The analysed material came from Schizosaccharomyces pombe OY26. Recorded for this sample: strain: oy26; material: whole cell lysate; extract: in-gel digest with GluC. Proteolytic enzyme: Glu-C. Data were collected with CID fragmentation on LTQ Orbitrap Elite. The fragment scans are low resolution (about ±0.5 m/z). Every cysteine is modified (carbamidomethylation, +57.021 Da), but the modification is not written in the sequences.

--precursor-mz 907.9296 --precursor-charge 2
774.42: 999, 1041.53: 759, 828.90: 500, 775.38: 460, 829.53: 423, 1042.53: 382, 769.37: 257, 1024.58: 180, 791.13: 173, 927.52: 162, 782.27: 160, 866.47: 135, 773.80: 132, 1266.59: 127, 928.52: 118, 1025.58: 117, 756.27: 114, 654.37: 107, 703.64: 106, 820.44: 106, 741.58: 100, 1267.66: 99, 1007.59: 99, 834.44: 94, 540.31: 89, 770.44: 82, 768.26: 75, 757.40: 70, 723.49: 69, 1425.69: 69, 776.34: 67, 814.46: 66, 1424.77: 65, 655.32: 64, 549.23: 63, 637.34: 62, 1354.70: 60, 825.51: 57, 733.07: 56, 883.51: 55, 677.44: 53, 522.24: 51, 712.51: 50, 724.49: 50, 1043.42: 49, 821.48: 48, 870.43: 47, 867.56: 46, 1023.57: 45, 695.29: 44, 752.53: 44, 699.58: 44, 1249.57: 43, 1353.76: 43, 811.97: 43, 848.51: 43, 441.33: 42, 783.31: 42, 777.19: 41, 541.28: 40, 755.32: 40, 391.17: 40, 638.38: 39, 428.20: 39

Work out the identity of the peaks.
y4 (391.17) | y6 +SA (549.23) | y7 +Q (677.44) | y8 +P (774.42) | y16 2+ (828.90) | b8 (814.46) | b9 +L (927.52) | b10 +N (1041.53) | b12 +PQ (1266.59) | b13 +S (1353.76) | b14 +A (1424.77) | b15 2+ +G (741.58) | b16 2+ +V (791.13) | b17 2+ +S (834.44) | y8-H2O (756.27) | y9-H2O (870.43) | b10-H2O (1023.57) | b10-NH3 (1024.58) | b12-NH3 (1249.57) | y8 13C (775.38) | b9 13C (928.52) | b10-NH3 13C (1025.58) | b10 13C (1042.53) | b12 13C (1267.66) | b14 13C (1425.69)

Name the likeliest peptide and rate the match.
{"ASPSDKNNLNPQSAGVSE": "confident"}

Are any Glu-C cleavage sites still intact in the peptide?
None present.